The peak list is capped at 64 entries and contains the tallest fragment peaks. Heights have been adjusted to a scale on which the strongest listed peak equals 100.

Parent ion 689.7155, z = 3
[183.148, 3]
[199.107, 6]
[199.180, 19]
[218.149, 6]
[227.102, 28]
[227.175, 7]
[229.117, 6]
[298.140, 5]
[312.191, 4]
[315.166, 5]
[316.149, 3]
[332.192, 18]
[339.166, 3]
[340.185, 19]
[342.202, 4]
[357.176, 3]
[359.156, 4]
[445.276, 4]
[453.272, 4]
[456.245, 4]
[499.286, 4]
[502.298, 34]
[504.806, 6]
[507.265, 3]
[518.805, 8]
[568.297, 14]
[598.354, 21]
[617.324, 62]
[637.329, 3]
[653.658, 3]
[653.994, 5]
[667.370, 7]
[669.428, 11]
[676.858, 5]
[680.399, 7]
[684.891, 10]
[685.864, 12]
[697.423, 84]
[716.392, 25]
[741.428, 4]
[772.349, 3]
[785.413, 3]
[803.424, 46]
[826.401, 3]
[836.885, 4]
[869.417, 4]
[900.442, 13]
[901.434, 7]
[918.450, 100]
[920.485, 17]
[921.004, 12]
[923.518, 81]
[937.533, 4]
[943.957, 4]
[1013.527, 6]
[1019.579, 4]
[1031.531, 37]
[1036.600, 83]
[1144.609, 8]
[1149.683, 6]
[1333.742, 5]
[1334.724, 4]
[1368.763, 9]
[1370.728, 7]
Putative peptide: KIEQVVPEIIDSVDGLNAK [very strong]
Modifications: none
Formula: C91H155N23O31
Calculated mass: 2066.1259 Da
Error: -0.6 ppm
Explained intensity: 89%
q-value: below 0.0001
From protein: Aldehyde-alcohol dehydrogenase (adhE, A0ABV1D561)
Protein positions: 4-22
Fragment matches:
[183.148, 3] (none)
[199.107, 6] (internal PE-CO)
[199.180, 19] (internal II-CO)
[218.149, 6] (y2)
[227.102, 28] (internal PE)
[227.175, 7] (internal II)
[229.117, 6] (internal ID)
[298.140, 5] (internal IDS-H2O)
[312.191, 4] (none)
[315.166, 5] (y3-NH3)
[316.149, 3] (internal IDS)
[332.192, 18] (y3)
[339.166, 3] (internal EQV-H2O)
[340.185, 19] (internal PEI)
[342.202, 4] (internal IID)
[357.176, 3] (internal EQV)
[359.156, 4] (internal SVDG)
[445.276, 4] (y4)
[453.272, 4] (internal PEII)
[456.245, 4] (internal EQVV)
[499.286, 4] (b4)
[502.298, 34] (y5)
[504.806, 6] (none)
[507.265, 3] (y10-H2O(2+))
[518.805, 8] (b9(2+))
[568.297, 14] (internal PEIID)
[598.354, 21] (b5)
[617.324, 62] (y6)
[637.329, 3] (y12(2+))
[653.658, 3] (none)
[653.994, 5] (none)
[667.370, 7] (b12-H2O(2+))
[669.428, 11] (a6)
[676.858, 5] (y13-H2O(2+))
[680.399, 7] (b6-NH3)
[684.891, 10] (none)
[685.864, 12] (y13(2+))
[697.423, 84] (b6)
[716.392, 25] (y7)
[741.428, 4] (none)
[772.349, 3] (none)
[785.413, 3] (y8-H2O)
[803.424, 46] (y8)
[826.401, 3] (none)
[836.885, 4] (none)
[869.417, 4] (none)
[900.442, 13] (y9-H2O)
[901.434, 7] (none)
[918.450, 100] (y9)
[920.485, 17] (none)
[921.004, 12] (none)
[923.518, 81] (b8)
[937.533, 4] (none)
[943.957, 4] (none)
[1013.527, 6] (y10-H2O)
[1019.579, 4] (b9-NH3)
[1031.531, 37] (y10)
[1036.600, 83] (b9)
[1144.609, 8] (y11)
[1149.683, 6] (b10)
[1333.742, 5] (b12-H2O)
[1334.724, 4] (b12-NH3)
[1368.763, 9] (none)
[1370.728, 7] (none)

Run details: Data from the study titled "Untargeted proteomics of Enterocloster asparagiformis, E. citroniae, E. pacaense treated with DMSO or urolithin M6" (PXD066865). Experimental condition: material: cell lysate; treatment: vehicle (DMSO); time: 4 h. Enzymatic digestion was performed using trypsin. Measurements were performed with Orbitrap Fusion as the instrument.